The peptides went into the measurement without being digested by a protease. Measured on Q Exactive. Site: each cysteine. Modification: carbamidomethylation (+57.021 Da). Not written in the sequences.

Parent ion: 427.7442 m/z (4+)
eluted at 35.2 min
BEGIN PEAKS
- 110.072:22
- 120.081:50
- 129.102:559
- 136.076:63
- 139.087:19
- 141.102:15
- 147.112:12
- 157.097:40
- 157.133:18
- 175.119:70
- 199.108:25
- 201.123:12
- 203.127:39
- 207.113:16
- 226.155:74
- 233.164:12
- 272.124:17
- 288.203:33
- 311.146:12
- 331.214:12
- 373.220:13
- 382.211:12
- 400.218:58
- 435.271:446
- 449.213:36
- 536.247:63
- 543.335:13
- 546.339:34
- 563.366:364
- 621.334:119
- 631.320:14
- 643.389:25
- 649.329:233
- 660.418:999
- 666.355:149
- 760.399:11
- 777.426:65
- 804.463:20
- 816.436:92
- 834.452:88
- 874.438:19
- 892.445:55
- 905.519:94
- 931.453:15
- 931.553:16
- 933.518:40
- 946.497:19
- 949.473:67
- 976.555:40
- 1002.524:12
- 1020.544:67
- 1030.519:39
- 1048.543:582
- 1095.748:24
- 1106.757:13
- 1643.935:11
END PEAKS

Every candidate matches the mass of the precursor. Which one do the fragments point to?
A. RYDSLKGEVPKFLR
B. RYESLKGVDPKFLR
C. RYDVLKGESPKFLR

Choice B (RYESLKGVDPKFLR).

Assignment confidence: confident
Matched peaks:
y1 +R 175.119
y2 +L 288.203
y3 +F 435.271
y4 +K 563.366
y5 +P 660.418
b3 +RYE 449.213
b4 +S 536.247
b5 +L 649.329
b6 +K 777.426
b7 +G 834.452
b8 +V 933.518
b9 +D 1048.543
y4-NH3 546.339
y5-NH3 643.389
b5-H2O 631.320
b6-NH3 760.399
b7-H2O 816.436
a5 621.334
a8 905.519
a9 1020.544
GV-CO internal 129.102
GV internal 157.097
SL internal 201.123
PK internal 226.155
GVD internal 272.124
KGVD internal 400.218
immonium F 120.081
immonium Y 136.076